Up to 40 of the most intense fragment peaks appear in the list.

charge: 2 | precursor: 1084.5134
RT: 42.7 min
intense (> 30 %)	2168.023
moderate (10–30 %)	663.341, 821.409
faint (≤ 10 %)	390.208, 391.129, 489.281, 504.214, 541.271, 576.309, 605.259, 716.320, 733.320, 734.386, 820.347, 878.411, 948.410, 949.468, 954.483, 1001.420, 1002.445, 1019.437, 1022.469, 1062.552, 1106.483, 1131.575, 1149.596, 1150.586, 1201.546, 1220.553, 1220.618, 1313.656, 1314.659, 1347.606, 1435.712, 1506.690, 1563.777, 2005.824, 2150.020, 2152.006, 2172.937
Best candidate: C(+71.04)SELTQSQASLQSASSVGSAR
Match probability: 0.99
Share of listed intensity explained: 83% | Bond coverage: 15 of 20 | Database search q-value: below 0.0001 | Species: Homo sapiens | Precursor neutral mass: 2167.012 Da | Order not fixed by the main ion series: C1-E3, G18-R21
Peaks accounted for:
390.208  y(4)+
489.281  y(5)+
576.309  y(6)+
663.341  y(7)+
734.386  y(8)+
821.409  y(9)+
949.468  y(10)+
1062.552  y(11)+
1149.596  y(12)+
1220.618  y(13)+
1435.712  y(15)+
1563.777  y(16)+
391.129  b(3)+
504.214  b(4)+
605.259  b(5)+
733.320  b(6)+
820.347  b(7)+
948.410  b(8)+
1019.437  b(9)+
1106.483  b(10)+
1347.606  b(12)+
1131.575  y(12)-H2O+
1001.420  b(9)-H2O+
1201.546  b(11)-H2O+
2168.023  precursor+

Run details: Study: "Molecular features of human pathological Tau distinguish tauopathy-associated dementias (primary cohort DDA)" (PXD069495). The sample is from Homo sapiens. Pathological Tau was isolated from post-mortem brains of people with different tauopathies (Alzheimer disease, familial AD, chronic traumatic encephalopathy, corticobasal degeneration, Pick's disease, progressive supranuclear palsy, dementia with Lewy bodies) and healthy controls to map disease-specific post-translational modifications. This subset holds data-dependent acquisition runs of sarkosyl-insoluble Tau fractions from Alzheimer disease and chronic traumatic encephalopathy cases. The digestion used trypsin. Mass spectrometer: timsTOF Pro.